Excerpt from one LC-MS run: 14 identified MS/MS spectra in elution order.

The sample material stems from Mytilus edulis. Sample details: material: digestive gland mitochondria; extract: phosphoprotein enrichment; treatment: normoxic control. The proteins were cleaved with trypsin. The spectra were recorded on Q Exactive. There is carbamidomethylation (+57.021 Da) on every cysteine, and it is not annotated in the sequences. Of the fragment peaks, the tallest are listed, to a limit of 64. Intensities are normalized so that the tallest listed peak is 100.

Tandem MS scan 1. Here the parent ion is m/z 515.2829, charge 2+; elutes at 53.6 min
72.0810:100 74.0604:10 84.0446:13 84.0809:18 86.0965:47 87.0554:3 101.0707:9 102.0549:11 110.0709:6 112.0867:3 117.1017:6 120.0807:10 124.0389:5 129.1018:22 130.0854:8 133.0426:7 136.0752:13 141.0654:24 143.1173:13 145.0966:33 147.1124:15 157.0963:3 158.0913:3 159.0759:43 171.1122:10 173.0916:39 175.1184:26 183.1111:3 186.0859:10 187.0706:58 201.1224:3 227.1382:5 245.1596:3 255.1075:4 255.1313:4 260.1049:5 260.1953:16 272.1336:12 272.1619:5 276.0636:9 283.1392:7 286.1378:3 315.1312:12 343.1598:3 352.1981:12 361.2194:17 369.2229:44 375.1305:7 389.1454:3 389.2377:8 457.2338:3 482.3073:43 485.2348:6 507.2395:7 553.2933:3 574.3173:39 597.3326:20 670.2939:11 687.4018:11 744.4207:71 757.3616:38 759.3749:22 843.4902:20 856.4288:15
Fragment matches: 147.11 y1 +K; 260.20 y2 +L; 389.24 y3 +E; 574.32 y5 +GQ; 687.40 y6 +L; 744.42 y7 +G; 843.49 y8 +V; 187.07 b2 +GE; 286.14 b3 +V; 343.16 b4 +G; 129.10 y1-H2O; 130.09 y1-NH3; 159.08 a2; 143.12 internal-GL-CO; 157.10 internal-VG; 158.09 internal-GQ-CO; 171.11 internal-GL; 186.09 internal-GQ; 315.13 internal-GQE; 72.08 V immonium; 84.04 E-H2O immonium; 84.08 K-NH3 immonium; 86.10 L/I immonium; 101.07 Q immonium; 102.05 E immonium
Match: GEVGLGQELK (prob. 0.99)
Modified residues: none; Bonds covered: 7 of 9; Protein: Pyruvate kinase (MEDL_68275, A0A8S3VRA1); Taxon: Mytilus edulis

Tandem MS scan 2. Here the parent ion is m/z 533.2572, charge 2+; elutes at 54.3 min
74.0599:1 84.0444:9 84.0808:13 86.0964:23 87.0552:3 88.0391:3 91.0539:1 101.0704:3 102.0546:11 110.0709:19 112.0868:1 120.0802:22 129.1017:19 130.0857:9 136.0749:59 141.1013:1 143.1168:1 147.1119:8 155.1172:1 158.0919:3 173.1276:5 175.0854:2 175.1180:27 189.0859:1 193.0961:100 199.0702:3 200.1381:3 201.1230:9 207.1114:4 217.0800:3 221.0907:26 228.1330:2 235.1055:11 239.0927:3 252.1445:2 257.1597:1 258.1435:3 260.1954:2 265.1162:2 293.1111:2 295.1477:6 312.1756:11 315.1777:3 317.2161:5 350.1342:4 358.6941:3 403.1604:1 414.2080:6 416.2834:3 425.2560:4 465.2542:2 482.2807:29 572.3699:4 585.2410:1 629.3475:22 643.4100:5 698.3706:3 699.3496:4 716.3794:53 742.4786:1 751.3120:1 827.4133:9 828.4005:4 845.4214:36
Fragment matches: 175.12 y1 +R; 312.18 y2 +H; 425.26 y3 +L; 482.28 y4 +G; 629.35 y5 +F; 315.18 y5++; 716.38 y6 +S; 358.69 y6++; 845.42 y7 +E; 221.09 b2 +GY; 350.13 b3 +E; 158.09 y1-NH3; 295.15 y2-NH3; 465.25 y4-NH3; 698.37 y6-H2O; 699.35 y6-NH3; 827.41 y7-H2O; 828.40 y7-NH3; 414.21 y7-H2O++; 193.10 a2; 189.09 internal-ES-CO; 199.07 internal-ES-H2O; 207.11 internal-SF-CO; 217.08 internal-ES; 235.11 internal-SF; 265.12 internal-YE-CO; 293.11 internal-YE; 84.04 E-H2O immonium; 86.10 L/I immonium; 102.05 E immonium; 110.07 H immonium; 112.09 R-NH3 immonium; 120.08 F immonium; 136.07 Y immonium
Match: GYESFGLHR (prob. 0.99)
Modified residues: none; Bonds covered: 7 of 8; Protein: 1,4-alpha-glucan branching enzyme (MEDL_23370, A0A8S3RKR2); Taxon: Mytilus edulis

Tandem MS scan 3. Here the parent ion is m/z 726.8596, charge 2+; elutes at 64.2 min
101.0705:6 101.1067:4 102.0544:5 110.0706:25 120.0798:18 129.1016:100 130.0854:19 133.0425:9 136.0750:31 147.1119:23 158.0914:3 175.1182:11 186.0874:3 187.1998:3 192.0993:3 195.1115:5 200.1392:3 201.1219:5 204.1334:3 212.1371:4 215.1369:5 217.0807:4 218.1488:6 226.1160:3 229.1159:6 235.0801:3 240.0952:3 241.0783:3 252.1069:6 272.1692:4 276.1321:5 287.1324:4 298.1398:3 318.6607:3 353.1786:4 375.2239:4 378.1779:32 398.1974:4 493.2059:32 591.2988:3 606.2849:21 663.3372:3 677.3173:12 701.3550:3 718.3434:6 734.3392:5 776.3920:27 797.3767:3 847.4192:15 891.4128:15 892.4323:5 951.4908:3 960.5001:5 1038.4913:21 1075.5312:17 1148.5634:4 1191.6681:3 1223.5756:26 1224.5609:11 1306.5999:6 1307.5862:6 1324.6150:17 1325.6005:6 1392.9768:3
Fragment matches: 147.11 y1 +K; 218.15 y2 +A; 378.18 y3 +C; 493.21 y4 +D; 606.28 y5 +I; 776.39 y7 +GI; 891.41 y8 +D; 1038.49 y9 +F; 1223.58 y11 +GQ; 1324.62 y12 +T; 677.32 b6; 734.34 b7 +G; 847.42 b8 +I; 960.50 b9 +I; 1075.53 b10 +D; 1306.60 b12 +CA; 129.10 y1-H2O; 130.09 y1-NH3; 200.14 y2-H2O; 201.12 y2-NH3; 701.36 y6-H2O; 1307.59 y12-NH3; 212.14 b2-H2O; 398.20 b4-NH3; 101.11 a1; 718.34 precursor-NH3++; 158.09 internal-GQ-CO; 186.09 internal-GQ; 229.12 internal-ID; 276.13 internal-QF; 287.13 internal-TGQ; 101.07 Q immonium; 120.08 F immonium; 133.04 C(cam) immonium
Match: KTGQFDGIIDCAK (prob. 0.99)
Modified residues: only the fixed ones; Bonds covered: 11 of 12; Protein: SLC25A23S (MEDL_18831, A0A8S3RCR9); Taxon: Mytilus edulis

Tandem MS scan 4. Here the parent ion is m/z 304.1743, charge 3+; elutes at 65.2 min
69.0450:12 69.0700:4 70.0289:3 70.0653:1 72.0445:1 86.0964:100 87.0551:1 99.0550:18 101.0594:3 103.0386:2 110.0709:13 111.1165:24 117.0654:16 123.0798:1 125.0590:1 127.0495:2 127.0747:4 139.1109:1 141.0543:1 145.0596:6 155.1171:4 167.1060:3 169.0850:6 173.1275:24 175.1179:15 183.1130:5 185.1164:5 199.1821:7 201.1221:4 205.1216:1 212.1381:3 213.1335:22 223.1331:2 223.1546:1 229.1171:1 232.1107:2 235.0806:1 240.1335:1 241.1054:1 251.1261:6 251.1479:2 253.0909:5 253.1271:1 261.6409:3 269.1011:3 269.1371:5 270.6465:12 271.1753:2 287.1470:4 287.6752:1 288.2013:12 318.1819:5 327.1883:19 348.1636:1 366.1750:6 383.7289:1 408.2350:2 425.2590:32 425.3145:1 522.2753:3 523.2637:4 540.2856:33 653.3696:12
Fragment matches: 175.12 y1 +R; 288.20 y2 +L; 425.26 y3 +H; 213.13 y3++; 540.29 y4 +D; 270.65 y4++; 653.37 y5 +I; 327.19 y5++; 271.18 y2-NH3; 408.24 y3-NH3; 522.28 y4-H2O; 523.26 y4-NH3; 261.64 y4-H2O++; 318.18 y5-H2O++; 240.13 b2-H2O; 201.12 internal-ID-CO; 223.15 internal-HL-CO; 229.12 internal-ID; 251.15 internal-HL; 253.09 internal-DH; 366.18 internal-IDH; 86.10 L/I immonium; 110.07 H immonium
Match: KEIDHLR (prob. 0.98)
Modified residues: none; Bonds covered: 5 of 6; Protein: ODAD1 central coiled coil region domain-containing protein (MEDL_38199, A0A8S3SUI8); Taxon: Mytilus edulis

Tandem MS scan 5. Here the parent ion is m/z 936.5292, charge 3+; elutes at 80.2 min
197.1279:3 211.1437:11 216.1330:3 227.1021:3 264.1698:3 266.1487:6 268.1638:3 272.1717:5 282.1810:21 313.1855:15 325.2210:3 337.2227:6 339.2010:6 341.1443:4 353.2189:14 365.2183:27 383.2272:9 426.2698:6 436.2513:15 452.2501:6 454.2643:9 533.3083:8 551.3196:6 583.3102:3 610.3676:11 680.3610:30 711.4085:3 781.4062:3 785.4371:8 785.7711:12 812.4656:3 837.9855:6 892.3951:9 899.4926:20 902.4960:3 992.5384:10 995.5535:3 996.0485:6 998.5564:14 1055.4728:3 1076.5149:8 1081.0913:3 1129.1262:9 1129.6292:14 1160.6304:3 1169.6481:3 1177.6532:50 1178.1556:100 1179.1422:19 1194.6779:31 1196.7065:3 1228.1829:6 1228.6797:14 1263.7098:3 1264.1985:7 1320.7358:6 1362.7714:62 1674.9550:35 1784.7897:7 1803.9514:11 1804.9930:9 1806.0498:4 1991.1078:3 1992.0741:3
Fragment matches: 272.17 y2 +PR; 610.37 y5 +PIQ; 711.41 y6 +T; 812.47 y7 +T; 899.49 y8 +S; 998.56 y9 +V; 1194.68 y11 +PV; 1362.77 y13 +PA; 1674.96 y16 +PSK; 837.99 y16++; 902.50 y17++ +E; 995.55 y19++ +SV; 1129.13 y22++ +PAV; 1177.65 y23++ +P; 1228.18 y24++ +T; 1263.71 y25++ +A; 282.18 b3 +APL; 353.22 b4 +A; 454.26 b5 +T; 551.32 b6 +P; 264.17 b3-H2O; 436.25 b5-H2O; 533.31 b6-H2O; 325.22 a4; 426.27 a5; 197.13 internal-PV; 211.14 internal-PL; 216.13 internal-SK; 227.10 internal-EP; 266.15 internal-PPA; 268.16 internal-PAV; 313.19 internal-PSK; 339.20 internal-PIQ; 365.22 internal-PPAV; 383.23 internal-PLAT; 452.25 internal-PPAVS; 583.31 internal-PAVSVE; 996.05 y19++ 13C; 1129.63 y22++ 13C; 1178.16 y23++ 13C; 1228.68 y24++ 13C
Match: APLATPPAVSVEPSKPAPVVSTTPIQPR (prob. 0.99)
Modified residues: none; Bonds covered: 15 of 27

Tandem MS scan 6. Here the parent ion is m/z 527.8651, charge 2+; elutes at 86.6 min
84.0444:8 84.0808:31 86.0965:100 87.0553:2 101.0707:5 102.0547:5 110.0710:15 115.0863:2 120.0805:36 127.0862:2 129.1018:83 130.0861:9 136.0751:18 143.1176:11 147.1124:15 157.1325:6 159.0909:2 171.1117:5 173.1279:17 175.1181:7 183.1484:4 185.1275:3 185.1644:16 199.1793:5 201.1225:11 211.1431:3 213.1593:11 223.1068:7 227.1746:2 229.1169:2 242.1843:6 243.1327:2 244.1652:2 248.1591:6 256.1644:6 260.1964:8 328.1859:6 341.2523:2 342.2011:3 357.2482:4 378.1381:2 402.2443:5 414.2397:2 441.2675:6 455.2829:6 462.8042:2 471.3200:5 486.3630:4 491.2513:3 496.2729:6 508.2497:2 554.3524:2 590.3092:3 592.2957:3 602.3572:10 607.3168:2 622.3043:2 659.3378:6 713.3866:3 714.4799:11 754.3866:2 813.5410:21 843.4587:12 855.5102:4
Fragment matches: 147.11 y1 +K; 260.20 y2 +L; 486.36 y4 +LL; 714.48 y6 +VE; 813.54 y7 +V; 471.32 y8++ +K; 242.18 b2 +IK; 341.25 b3 +V; 129.10 y1-H2O; 130.09 y1-NH3; 462.80 y8-NH3++; 328.19 internal-VVE; 342.20 internal-VEL; 441.27 internal-VVEL; 455.28 internal-VELL; 84.04 E-H2O immonium; 84.08 K-NH3 immonium; 86.10 L/I immonium; 102.05 E immonium
Match: IKVVELLLK (prob. 0.99)
Modified residues: none; Bonds covered: 6 of 8

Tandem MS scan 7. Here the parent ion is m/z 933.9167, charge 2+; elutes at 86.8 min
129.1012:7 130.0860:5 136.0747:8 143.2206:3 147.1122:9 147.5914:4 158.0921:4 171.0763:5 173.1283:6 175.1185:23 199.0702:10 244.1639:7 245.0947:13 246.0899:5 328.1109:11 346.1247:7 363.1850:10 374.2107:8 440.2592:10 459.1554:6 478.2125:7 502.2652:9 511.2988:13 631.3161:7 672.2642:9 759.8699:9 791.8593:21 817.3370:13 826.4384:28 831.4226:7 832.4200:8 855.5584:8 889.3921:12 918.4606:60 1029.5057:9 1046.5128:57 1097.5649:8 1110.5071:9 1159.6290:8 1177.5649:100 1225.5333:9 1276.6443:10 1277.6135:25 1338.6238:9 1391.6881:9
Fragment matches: 175.12 y1 +R; 374.21 y3 +AQ; 502.27 y4 +Q; 631.32 y5 +E; 831.42 y7 +SL; 918.46 y8 +S; 1046.51 y9 +Q; 1177.56 y10 +M; 1276.64 y11 +V; 346.12 b3 +ESE; 158.09 y1-NH3; 1029.51 y9-NH3; 199.07 b2-H2O; 328.11 b3-H2O; 459.16 b4-H2O; 672.26 b6-H2O; 246.09 internal-MN
Match: ESEMNVMQSSLEQAQR (prob. 0.99)
Modified residues: none; Bonds covered: 10 of 15; Protein: RDX (MEDL_36806, A0A8S3T3C9); Taxon: Mytilus edulis

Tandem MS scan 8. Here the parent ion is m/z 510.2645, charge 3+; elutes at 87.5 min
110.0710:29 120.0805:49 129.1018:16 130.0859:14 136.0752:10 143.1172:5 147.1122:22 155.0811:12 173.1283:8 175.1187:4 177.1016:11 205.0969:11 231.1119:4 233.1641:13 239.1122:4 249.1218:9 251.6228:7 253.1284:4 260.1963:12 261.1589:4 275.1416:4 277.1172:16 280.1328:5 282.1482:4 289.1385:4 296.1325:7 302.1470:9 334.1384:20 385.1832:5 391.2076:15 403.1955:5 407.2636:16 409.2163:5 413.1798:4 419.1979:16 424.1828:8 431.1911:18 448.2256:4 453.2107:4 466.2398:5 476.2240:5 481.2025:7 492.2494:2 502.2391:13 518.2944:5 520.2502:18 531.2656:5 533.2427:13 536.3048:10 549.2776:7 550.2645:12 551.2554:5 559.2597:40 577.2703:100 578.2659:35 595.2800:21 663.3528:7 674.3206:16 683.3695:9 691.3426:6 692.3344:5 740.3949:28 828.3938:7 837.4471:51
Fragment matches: 147.11 y1 +K; 260.20 y2 +I; 407.26 y3 +F; 536.30 y4 +E; 683.37 y5 +F; 740.39 y6 +G; 837.45 y7 +P; 595.28 b6; 692.33 b7 +P; 129.10 y1-H2O; 130.09 y1-NH3; 518.29 y4-H2O; 663.35 y12-NH3++; 419.20 b4-H2O; 520.25 b5-H2O; 577.27 b6-H2O; 289.14 b6-H2O++; 674.32 b7-H2O; 828.39 b9-H2O; 155.08 internal-GP; 177.10 internal-GF-CO; 205.10 internal-GF; 233.16 internal-FI-CO; 239.11 internal-HT; 249.12 internal-FE-CO; 261.16 internal-FI; 277.12 internal-FE; 296.13 internal-HTG; 302.15 internal-PGF; 334.14 internal-GFE; 409.22 internal-GLHT; 424.18 internal-FEF; 431.19 internal-PGFE; 481.20 internal-GFEF; 691.34 internal-PGFEFI; 110.07 H immonium; 120.08 F immonium
Match: EGLHTGPPGFEFIK (prob. 0.99)
Modified residues: none; Bonds covered: 8 of 13; Protein: Band 7 domain-containing protein (MEDL_3242, A0A8S3PZF0); Taxon: Mytilus edulis

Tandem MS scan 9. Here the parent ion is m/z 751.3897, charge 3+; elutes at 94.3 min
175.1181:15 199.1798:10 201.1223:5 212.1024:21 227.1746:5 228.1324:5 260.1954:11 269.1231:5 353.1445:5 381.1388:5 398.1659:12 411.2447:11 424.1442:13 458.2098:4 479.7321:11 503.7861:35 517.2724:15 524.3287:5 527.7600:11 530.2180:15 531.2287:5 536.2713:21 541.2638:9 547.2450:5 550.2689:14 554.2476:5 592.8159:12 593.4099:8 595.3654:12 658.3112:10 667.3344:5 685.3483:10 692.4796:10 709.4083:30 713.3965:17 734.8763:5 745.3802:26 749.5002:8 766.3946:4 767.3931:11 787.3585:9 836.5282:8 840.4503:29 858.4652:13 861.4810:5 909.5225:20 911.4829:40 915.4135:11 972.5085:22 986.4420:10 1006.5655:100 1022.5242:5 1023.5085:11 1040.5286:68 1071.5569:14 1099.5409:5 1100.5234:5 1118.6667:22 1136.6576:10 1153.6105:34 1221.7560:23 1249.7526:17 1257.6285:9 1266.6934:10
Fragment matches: 175.12 y1 +R; 411.24 y3 +HV; 524.33 y4 +I; 595.37 y5 +A; 709.41 y6 +N; 840.45 y7 +M; 911.48 y8 +A; 1040.53 y9 +E; 1153.61 y10 +I; 1266.69 y11 +L; 530.22 b4; 658.31 b5 +K; 787.36 b6 +E; 915.41 b7 +Q; 458.21 b7++; 986.44 b8 +A; 1099.54 b9 +L; 550.27 b9++; 1022.52 y9-H2O; 1023.51 y9-NH3; 541.26 b9-H2O++; 745.38 precursor-H2O+++; 199.18 internal-LI-CO; 227.17 internal-LI
Match: DREEKEQALIEAMNAIHVR (prob. 0.99)
Modified residues: none; Bonds covered: 14 of 18; Protein: RDX (MEDL_36806, A0A8S3T3C9); Taxon: Mytilus edulis

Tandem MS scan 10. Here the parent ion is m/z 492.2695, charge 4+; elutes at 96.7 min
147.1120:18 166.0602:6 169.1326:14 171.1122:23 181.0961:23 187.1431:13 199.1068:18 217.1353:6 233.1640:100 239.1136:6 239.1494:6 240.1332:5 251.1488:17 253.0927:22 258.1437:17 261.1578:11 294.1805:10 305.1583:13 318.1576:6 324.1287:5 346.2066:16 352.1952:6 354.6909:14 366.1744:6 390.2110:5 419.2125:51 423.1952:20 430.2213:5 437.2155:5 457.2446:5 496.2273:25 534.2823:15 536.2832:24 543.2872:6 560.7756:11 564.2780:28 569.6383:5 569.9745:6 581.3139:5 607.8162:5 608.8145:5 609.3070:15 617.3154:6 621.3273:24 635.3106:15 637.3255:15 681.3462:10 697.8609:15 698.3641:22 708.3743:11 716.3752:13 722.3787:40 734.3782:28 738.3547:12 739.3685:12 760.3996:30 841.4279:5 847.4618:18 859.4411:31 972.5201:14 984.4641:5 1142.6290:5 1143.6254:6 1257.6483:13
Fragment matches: 147.11 y1 +K; 346.21 y3 +AQ; 621.33 y5 +FQ; 722.38 y6 +T; 859.44 y7 +H; 430.22 y7++; 972.52 y8 +L; 1142.63 y10 +AV; 1257.65 y11 +D; 697.86 y12++ +H; 261.16 b2 +LF; 258.14 y2-NH3; 841.43 y7-H2O; 233.16 a2; 324.13 internal-HDA; 352.20 internal-TIH; 366.17 internal-IHD; 423.20 internal-HDAV; 564.28 internal-PTIHD; 635.31 internal-PTIHDA; 698.36 y12++ 13C; 1143.63 y10 13C
Match: LFPTIHDAVLHTFQAQK (prob. 0.99)
Modified residues: none; Bonds covered: 10 of 16; Protein: STAS domain-containing protein (MEDL_20594, A0A8S3RGW0); Taxon: Mytilus edulis

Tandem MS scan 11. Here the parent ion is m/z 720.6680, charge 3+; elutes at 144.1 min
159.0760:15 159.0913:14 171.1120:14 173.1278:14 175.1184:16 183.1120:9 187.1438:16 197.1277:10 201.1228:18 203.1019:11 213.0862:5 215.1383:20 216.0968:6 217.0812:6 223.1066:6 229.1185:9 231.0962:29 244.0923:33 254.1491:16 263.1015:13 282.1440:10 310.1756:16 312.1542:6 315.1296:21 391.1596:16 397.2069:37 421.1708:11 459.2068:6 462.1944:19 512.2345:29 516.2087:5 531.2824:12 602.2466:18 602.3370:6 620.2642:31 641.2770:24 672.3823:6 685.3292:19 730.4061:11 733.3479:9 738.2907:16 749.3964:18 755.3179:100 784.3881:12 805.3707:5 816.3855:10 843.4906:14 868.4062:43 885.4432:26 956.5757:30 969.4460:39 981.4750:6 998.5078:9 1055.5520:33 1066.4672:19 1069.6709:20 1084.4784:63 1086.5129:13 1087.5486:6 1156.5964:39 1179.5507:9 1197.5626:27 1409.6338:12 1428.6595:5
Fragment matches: 310.18 y2 +YK; 397.21 y3 +S; 512.23 y4 +D; 641.28 y5 +E; 755.32 y6 +N; 868.41 y7 +L; 969.45 y8 +T; 1084.48 y9 +D; 1197.56 y10 +L; 159.08 b2 +SA; 421.17 b4 +FD; 620.26 b6 +QA; 733.35 b7 +I; 738.29 y6-NH3; 1066.47 y9-H2O; 1179.55 y10-H2O; 1409.63 y12-H2O; 816.39 b8-H2O; 187.14 internal-IT-CO; 197.13 internal-IT-H2O; 201.12 internal-LD-CO; 203.10 internal-TE-CO; 213.09 internal-TE-H2O; 215.14 internal-IT; 216.10 internal-DQ-CO; 217.08 internal-DT; 229.12 internal-LD; 231.10 internal-TE; 244.09 internal-DQ; 263.10 internal-FD; 315.13 internal-DQA; 391.16 internal-FDQ; 459.21 internal-TELD; 462.19 internal-AFDQ
Match: SAFDQAITELDTLNEDSYK (prob. 0.99)
Modified residues: none; Bonds covered: 13 of 18; Protein: YWHAB_Q_Z (MEDL_691, A0A8S3PR18); Taxon: Mytilus edulis
Another precursor seems to contribute: VALTGLTVAEYFR, charge 2, m/z 720.40; its peaks: 171.11 b2; 175.12 y1; 685.33 y5; 885.44 y7; 1055.55 y9; 1156.60 y10

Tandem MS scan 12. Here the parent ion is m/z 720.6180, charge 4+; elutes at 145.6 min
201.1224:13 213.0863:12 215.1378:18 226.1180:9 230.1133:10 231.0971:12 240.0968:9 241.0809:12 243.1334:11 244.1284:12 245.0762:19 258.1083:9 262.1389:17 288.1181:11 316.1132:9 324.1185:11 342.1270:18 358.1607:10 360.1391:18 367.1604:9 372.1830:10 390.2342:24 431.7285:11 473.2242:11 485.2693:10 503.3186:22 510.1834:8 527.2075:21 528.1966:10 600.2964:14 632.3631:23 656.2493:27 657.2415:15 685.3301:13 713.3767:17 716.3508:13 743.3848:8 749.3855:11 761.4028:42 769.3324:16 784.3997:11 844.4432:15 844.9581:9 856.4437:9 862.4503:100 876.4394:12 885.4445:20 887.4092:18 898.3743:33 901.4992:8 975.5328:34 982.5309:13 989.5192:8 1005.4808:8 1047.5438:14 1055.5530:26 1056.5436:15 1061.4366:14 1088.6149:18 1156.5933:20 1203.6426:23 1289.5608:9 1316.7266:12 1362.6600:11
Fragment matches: 262.14 y2 +DK; 390.23 y3 +K; 503.32 y4 +I; 632.36 y5 +E; 761.40 y6 +E; 862.45 y7 +T; 431.73 y7++; 975.53 y8 +L; 1088.61 y9 +L; 1203.64 y10 +D; 1316.73 y11 +L; 982.53 y16++; 258.11 b2 +QE; 244.13 y2-H2O; 743.38 y6-H2O; 240.10 b2-H2O; 241.08 b2-NH3; 342.13 b3-NH3; 527.21 b5-H2O; 528.20 b5-NH3; 656.25 b6-H2O; 657.24 b6-NH3; 769.33 b7-H2O; 898.37 b8-H2O; 1061.44 b9-H2O; 1289.56 b11-H2O; 887.41 b15-H2O++; 230.11 a2; 716.35 precursor-NH3++++; 213.09 internal-ET-H2O; 215.14 internal-LT; 231.10 internal-ET; 243.13 internal-EL; 245.08 internal-DE; 288.12 internal-TAD; 316.11 internal-ADE; 358.16 internal-DEL; 360.14 internal-TEE; 473.22 internal-LTEE; 485.27 internal-LDKQ
Match: QETADELEYLDKQLDLLTEEIKDK (prob. 0.99)
Modified residues: none; Bonds covered: 12 of 23; Protein: MFN2 (MEDL_27245, A0A8S3RX23); Taxon: Mytilus edulis

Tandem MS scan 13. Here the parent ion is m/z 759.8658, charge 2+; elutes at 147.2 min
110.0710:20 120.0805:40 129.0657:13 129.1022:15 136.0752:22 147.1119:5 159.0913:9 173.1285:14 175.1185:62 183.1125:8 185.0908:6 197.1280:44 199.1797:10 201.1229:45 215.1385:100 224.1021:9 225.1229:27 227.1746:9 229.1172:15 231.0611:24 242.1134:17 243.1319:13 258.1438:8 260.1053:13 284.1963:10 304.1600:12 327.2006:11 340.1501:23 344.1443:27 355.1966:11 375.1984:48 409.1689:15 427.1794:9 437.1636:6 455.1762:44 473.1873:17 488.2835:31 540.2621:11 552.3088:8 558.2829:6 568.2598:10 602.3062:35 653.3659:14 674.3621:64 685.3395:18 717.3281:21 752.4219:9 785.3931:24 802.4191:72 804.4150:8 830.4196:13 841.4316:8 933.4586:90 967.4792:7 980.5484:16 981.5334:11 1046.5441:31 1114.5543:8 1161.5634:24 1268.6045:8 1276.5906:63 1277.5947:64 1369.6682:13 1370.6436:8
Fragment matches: 175.12 y1 +R; 304.16 y2 +E; 375.20 y3 +A; 488.28 y4 +I; 674.36 y5 +W; 802.42 y6 +Q; 933.46 y7 +M; 1046.54 y8 +L; 1161.56 y9 +D; 1276.59 y10 +D; 243.13 b2 +EI; 473.19 b4 +DD; 785.39 y6-NH3; 225.12 b2-H2O; 340.15 b3-H2O; 455.18 b4-H2O; 568.26 b5-H2O; 215.14 a2; 201.12 internal-ID-CO; 229.12 internal-ID; 231.06 internal-DD; 260.11 internal-MQ; 344.14 internal-IDD; 159.09 W immonium; 1277.59 y10 13C
Match: EIDDLMQWIAER (prob. 0.99)
Modified residues: none; Bonds covered: 10 of 11; Protein: Spectrin beta chain (MEDL_33066, A0A8S3SNE2); Taxon: Mytilus edulis

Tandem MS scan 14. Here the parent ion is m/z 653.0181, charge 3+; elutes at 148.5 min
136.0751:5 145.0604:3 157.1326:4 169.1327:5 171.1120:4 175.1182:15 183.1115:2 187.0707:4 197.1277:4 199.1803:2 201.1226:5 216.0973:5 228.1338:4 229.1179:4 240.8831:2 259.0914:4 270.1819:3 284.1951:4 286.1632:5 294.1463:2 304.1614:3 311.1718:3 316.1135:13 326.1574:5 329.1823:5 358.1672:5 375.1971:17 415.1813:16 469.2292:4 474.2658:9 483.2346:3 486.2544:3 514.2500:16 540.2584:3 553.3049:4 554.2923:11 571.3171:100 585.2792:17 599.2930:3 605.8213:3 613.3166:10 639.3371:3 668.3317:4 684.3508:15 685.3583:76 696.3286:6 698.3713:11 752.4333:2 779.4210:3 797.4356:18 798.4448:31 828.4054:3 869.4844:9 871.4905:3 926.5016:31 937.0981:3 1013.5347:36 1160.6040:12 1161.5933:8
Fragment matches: 175.12 y1 +R; 304.16 y2 +E; 375.20 y3 +A; 474.27 y4 +V; 571.32 y5 +P; 286.16 y5++; 685.36 y6 +N; 798.44 y7 +L; 869.48 y8 +A; 926.50 y9 +G; 1013.53 y10 +S; 1160.60 y11 +F; 415.18 b4; 514.25 b5 +V; 613.32 b6 +V; 684.35 b7 +A; 797.44 b8 +L; 358.17 y3-NH3; 553.30 y5-H2O; 554.29 y5-NH3; 668.33 y6-NH3; 779.42 b8-H2O; 486.25 a5; 145.06 internal-SG; 169.13 internal-PV-CO; 171.11 internal-VA; 187.07 internal-GE; 197.13 internal-PV; 201.12 internal-EV-CO; 216.10 internal-SGA; 228.13 internal-LN; 229.12 internal-EV; 259.09 internal-EE; 270.18 internal-VVA; 284.20 internal-VAL; 311.17 internal-NPV; 316.11 internal-GEE; 329.18 internal-SGAL
Match: VGEEVVALFSGALNPVAER (prob. 0.99)
Modified residues: none; Bonds covered: 15 of 18; Protein: AP3D (MEDL_25984, A0A8S3S041); Taxon: Mytilus edulis